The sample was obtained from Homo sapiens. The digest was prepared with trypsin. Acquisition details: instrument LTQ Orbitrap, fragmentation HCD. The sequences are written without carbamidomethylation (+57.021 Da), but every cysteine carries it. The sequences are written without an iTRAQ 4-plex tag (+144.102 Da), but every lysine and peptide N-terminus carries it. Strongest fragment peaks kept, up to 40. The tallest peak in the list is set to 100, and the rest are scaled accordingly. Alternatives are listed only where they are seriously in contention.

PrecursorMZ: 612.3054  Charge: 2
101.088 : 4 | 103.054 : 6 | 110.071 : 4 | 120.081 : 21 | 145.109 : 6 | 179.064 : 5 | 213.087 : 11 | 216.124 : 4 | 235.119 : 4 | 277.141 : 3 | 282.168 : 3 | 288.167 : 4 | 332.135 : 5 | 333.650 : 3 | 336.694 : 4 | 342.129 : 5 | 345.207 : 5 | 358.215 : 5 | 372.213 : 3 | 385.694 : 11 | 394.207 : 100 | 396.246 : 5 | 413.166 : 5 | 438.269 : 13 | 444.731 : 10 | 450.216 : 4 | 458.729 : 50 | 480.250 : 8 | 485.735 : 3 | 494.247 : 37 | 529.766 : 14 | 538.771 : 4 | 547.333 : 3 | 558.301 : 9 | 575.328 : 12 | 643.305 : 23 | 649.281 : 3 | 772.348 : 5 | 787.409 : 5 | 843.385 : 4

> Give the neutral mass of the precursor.
1222.596 Da, which is the difference m/z − 1.00728 multiplied by 2.

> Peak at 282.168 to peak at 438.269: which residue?
Gap 156.101: arginine (R), residue mass 156.101.

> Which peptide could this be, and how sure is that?
HRHPDEAAF
Chance of being right: 0.99
Other possibilities: none close

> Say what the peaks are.
imm(H) = 110.071 | imm(F) = 120.081 | cleaved tag = 145.109 | int PD = 213.087 | int HP = 235.119 | b1 = 282.168 | b4(2+) = 336.694 | int PDE = 342.129 | b5-17(2+) = 385.694 | b5(2+) = 394.207 | int PDEA = 413.166 | b2 = 438.269 | b6-17(2+) = 450.216 | b6(2+) = 458.729 | b7-17(2+) = 485.735 | b7(2+) = 494.247 | b8(2+) = 529.766 | a3 = 547.333 | b3-17 = 558.301 | b3 = 575.328 | y6 = 649.281 | b5 = 787.409

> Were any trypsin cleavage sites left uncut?
1 left uncut: after R2.

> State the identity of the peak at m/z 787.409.
The peak at m/z 787.409 is the ion b5, which here means the first 5 residues (HRHPD), charge 1+.

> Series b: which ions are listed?
b1, b2, b3, b4, b5, b6, b7 and b8.

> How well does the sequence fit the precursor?
Error in ppm: -0.2 (calculated m/z 612.3055).